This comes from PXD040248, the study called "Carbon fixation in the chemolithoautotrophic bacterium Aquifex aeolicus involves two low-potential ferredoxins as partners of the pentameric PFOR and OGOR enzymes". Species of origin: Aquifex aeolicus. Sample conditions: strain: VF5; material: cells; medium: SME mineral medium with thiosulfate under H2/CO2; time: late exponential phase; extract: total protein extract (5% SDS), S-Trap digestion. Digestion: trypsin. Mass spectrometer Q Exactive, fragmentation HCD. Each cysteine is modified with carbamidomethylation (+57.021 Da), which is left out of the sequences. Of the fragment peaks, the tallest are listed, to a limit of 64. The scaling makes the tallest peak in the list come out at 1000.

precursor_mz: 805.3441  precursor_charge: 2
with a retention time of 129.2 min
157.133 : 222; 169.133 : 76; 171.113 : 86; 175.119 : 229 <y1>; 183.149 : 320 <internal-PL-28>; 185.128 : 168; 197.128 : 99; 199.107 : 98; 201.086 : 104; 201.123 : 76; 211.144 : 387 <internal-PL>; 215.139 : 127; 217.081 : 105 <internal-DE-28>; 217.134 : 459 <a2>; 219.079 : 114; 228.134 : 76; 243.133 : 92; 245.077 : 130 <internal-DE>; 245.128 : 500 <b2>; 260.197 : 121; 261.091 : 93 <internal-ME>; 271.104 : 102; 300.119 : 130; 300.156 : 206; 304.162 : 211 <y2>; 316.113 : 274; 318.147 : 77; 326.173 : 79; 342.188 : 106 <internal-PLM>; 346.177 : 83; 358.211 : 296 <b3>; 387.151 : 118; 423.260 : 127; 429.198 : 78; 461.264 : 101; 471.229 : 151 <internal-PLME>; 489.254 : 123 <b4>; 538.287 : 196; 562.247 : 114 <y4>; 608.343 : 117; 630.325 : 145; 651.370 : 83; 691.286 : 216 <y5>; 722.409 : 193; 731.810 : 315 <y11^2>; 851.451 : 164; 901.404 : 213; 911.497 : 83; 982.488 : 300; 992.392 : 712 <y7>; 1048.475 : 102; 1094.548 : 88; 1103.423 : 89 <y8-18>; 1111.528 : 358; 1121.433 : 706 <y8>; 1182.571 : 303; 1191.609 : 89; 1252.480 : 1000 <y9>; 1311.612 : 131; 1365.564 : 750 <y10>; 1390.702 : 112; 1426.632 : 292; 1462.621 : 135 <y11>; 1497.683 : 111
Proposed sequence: FPLMEWDEEEER (confidence 0.99)
Precursor mass error: -1.8 ppm
Share of listed intensity explained: 55%
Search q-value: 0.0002
Protein's organism: Aquifex aeolicus
Observed mass: 1608.674 Da
Termini: one end was not made by the enzyme